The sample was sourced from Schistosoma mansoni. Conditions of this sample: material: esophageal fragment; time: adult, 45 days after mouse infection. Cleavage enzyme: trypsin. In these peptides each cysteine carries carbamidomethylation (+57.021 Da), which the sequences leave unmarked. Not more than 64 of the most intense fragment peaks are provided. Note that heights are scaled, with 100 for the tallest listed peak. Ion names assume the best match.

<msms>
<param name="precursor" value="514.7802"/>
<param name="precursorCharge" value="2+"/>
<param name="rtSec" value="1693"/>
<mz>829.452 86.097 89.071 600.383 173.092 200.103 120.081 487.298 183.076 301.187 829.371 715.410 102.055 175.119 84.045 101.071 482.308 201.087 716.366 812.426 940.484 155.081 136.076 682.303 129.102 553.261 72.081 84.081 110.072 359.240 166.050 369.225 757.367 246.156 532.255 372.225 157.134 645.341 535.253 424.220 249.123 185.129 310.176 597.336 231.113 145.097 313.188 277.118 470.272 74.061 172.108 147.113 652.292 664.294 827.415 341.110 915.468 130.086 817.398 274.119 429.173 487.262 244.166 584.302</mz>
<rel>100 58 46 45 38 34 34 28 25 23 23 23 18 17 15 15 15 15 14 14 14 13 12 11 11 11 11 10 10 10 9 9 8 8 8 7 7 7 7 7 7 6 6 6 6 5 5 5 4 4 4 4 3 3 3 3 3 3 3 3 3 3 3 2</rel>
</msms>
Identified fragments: immonium Q-NH3 84.045 | immonium L/I 86.097 | immonium Q 101.071 | a2 172.108 | y1 175.119 | b2-NH3 183.076 | b2 200.103 | y2 246.156 | y3 359.240 | b4 429.173 | y4-NH3 470.272 | y4 487.298 | y5 600.383 | y6 715.410 | y7-NH3 812.426 | y7 829.452 | y8-NH3 940.484
Candidate peptides:
* AQNDIQLAR: 0.99
Formula: C42H73N15O15; Calculated monoisotopic mass: 1027.5411 Da; Precursor error: +4.7 ppm; Intensity explained: 47%; Bond coverage: 7 of 8; Protein match: Formin binding protein and related proteins (A0A3Q0KHD4); Neutral mass: 1027.546 Da
Another precursor seems to contribute: IAQAICAPGK (2+), giving y1 147.113 | b2 185.129 | y3 301.187 | b3 313.188 | y4 372.225 | y5 532.255 | y6 645.341 | y9 915.468